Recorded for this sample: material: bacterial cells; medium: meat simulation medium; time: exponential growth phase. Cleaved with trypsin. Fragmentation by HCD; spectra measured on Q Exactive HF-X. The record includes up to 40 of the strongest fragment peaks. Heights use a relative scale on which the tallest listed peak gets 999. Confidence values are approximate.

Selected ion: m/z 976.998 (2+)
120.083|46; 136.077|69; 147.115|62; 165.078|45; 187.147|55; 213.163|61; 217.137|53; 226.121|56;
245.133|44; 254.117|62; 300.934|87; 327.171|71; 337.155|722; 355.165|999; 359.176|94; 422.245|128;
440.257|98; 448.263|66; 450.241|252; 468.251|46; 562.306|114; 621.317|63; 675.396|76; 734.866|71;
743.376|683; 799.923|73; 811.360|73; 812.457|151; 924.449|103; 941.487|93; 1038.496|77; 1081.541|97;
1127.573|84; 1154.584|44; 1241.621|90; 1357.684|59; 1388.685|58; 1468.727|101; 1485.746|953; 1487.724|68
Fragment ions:
ion	m/z
b4	355.165
y12	1485.746
b4-H2O	337.155
y12^2	743.376
b5-H2O	450.241
y7	812.457
y5	562.306
y12-NH3	1468.727
a5	440.257
internal-PFN	359.176
y8	941.487
y10	1241.621
y9	1127.573
y6	675.396
y13^2	799.923
internal-PFNWEH	811.360
a4	327.171
y12-NH3^2	734.866
b13-H2O	1487.724
y4	448.263
y10^2	621.317
b3	254.117
y1	147.115
y11	1388.685
a3	226.121
internal-PF-CO	217.137
immonium F	120.083
b5	468.251
internal-PF	245.133
Best match: N(-17.03)GVTIPFNWEHINGPFK (0.70)
Precursor neutral mass: 1951.981 Da